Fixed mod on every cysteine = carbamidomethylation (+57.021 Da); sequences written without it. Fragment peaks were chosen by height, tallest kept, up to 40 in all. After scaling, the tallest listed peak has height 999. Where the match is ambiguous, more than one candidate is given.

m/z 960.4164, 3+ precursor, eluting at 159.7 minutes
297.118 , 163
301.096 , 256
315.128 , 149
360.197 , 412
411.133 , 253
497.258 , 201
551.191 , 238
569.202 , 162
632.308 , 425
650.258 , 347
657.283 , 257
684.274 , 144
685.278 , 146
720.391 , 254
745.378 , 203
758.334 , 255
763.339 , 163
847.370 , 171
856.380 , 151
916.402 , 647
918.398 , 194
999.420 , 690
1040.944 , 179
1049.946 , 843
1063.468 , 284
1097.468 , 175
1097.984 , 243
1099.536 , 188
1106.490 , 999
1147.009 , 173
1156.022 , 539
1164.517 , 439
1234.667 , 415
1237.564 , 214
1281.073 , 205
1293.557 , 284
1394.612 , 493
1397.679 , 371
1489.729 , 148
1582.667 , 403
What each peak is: 297.118 -> int. EQG-H2O; 301.096 -> b3-H2O; 315.128 -> int. EQG; 360.197 -> y4; 411.133 -> int. CSY; 497.258 -> y5; 551.191 -> b5-H2O; 569.202 -> b5; 650.258 -> b6-H2O; 657.283 -> y6; 758.334 -> y7; 916.402 -> y9; 999.420 -> y19 2+; 1040.944 -> y20-H2O 2+; 1049.946 -> y20 2+; 1063.468 -> y10; 1097.468 -> y21-H2O 2+; 1097.984 -> y21-NH3 2+; 1106.490 -> y21 2+; 1147.009 -> y22-H2O 2+; 1156.022 -> y22 2+; 1164.517 -> y11; 1237.564 -> y23 2+; 1281.073 -> y24 2+; 1293.557 -> y12; 1394.612 -> y13; 1582.667 -> y15
Assignment: GTCSYVLTGTEQGMTETFGTTCHGAGR - 0.99
PTMs: only the fixed ones
Molecular formula: C117H183N35O44S3
Theoretical neutral mass: 2878.2320 Da
Error: -1.6 ppm
Share of listed intensity explained: 76%
Cleavages seen: 16 of 26
Protein's organism: Homo sapiens
Order not shown by the fragments: G1-C3, G9-Q12, G13-M14, G19-T20, G24-R27

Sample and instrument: Derived from Homo sapiens. Conditions of this sample: strain: K562; treatment: none (nuclear proteome); extract: nuclear extract, FASP digest; method: label-free, SAX fractionation; fraction: SAX pH 8. Fragmentation by HCD.